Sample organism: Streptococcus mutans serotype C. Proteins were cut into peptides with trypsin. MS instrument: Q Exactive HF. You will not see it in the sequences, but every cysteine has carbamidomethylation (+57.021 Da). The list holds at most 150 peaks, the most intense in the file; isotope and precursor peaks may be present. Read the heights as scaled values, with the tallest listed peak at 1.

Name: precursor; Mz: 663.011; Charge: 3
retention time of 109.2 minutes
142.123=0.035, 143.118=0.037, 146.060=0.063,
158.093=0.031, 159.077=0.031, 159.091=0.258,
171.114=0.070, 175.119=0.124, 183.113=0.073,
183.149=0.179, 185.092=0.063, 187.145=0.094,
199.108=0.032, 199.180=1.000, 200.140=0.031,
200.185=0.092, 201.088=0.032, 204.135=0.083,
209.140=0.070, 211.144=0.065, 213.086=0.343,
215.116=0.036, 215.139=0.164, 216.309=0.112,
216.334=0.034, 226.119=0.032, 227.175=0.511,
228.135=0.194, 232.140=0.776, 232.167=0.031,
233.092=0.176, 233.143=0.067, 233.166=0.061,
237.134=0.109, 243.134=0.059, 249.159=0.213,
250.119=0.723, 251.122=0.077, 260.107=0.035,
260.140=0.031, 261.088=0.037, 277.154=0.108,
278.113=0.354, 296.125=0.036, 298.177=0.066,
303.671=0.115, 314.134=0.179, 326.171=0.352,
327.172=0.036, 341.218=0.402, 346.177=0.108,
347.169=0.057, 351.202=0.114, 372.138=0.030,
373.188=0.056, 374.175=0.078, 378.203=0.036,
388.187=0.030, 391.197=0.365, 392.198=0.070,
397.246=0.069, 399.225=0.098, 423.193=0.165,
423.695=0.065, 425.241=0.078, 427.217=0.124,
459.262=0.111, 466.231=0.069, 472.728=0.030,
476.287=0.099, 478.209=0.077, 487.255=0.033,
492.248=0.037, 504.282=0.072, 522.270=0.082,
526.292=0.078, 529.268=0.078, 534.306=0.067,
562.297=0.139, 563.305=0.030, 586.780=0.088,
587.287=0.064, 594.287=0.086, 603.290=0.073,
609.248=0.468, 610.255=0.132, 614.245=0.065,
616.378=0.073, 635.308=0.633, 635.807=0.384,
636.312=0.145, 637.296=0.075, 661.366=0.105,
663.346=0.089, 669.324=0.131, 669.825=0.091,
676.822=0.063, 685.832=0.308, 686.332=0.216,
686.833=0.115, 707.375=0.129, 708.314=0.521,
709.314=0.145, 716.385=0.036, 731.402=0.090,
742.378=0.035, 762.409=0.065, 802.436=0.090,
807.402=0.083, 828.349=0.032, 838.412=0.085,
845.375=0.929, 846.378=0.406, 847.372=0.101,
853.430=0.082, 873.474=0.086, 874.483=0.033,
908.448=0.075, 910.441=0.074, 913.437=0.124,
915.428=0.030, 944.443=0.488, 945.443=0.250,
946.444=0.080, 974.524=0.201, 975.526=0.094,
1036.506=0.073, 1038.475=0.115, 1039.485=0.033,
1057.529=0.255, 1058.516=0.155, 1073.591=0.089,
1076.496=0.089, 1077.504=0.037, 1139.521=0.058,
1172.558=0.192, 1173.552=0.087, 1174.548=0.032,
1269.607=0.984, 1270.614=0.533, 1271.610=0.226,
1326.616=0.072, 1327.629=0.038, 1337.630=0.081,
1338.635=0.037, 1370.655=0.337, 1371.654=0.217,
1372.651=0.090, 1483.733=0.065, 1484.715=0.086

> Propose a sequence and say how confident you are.
LLNYITPDIVHVMMDGR
Confidence: confident, 99%
Alternatives: nothing close

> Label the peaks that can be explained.
158.093 -> y(1)-NH3; 171.114 -> int. TP-CO; 175.119 -> y(1); 185.092 -> int. PD-CO; 187.145 -> int. IT-CO; 199.108 -> int. TP; 199.180 -> a(2); 200.140 -> int. LN-CO; 200.185 -> a(2) isotope; 209.140 -> int. VH-CO; 213.086 -> int. PD; 215.116 -> y(2)-NH3; 215.139 -> int. IT; 227.175 -> b(2); 228.135 -> int. LN; 232.140 -> y(2); 233.143 -> y(2) isotope; 237.134 -> int. VH; 249.159 -> int. YI-CO; 250.119 -> int. NY-CO; 251.122 -> int. NY-CO isotope; 277.154 -> int. YI; 278.113 -> int. NY; 296.125 -> y(5)-H2O^2+; 314.134 -> int. TPD; 326.171 -> int. PDI; 327.172 -> int. PDI isotope; 341.218 -> b(3); 347.169 -> y(3); 378.203 -> int. YIT; 391.197 -> int. LNY; 392.198 -> int. LNY isotope; 423.193 -> y(7)^2+; 423.695 -> y(7)^2+ isotope; 425.241 -> int. PDIV; 427.217 -> int. ITPD; 472.728 -> y(8)^2+; 476.287 -> a(4); 478.209 -> y(4); 487.255 -> b(4)-NH3; 492.248 -> int. NYIT; 504.282 -> b(4); 529.268 -> y(9)^2+; 562.297 -> int. PDIVH; 563.305 -> int. PDIVH isotope; 586.780 -> y(10)^2+; 609.248 -> y(5); 610.255 -> y(5) isotope; 635.308 -> y(11)^2+; 635.807 -> y(11)^2+ isotope; 636.312 -> y(11)^2+ 2nd isotope; 661.366 -> int. PDIVHV; 676.822 -> y(12)-H2O^2+; 685.832 -> y(12)^2+; 686.332 -> y(12)^2+ isotope; 686.833 -> y(12)^2+ 2nd isotope; 708.314 -> y(6); 709.314 -> y(6) isotope; 742.378 -> y(13)^2+; 828.349 -> y(7)-NH3; 845.375 -> y(7); 846.378 -> y(7) isotope; 944.443 -> y(8); 945.443 -> y(8) isotope; 946.444 -> y(8) 2nd isotope; 1057.529 -> y(9); 1172.558 -> y(10); 1173.552 -> y(10) isotope; 1174.548 -> y(10) 2nd isotope; 1269.607 -> y(11); 1270.614 -> y(11) isotope; 1271.610 -> y(11) 2nd isotope; 1370.655 -> y(12); 1371.654 -> y(12) isotope; 1372.651 -> y(12) 2nd isotope; 1483.733 -> y(13)

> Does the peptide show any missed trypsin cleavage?
Count: 0.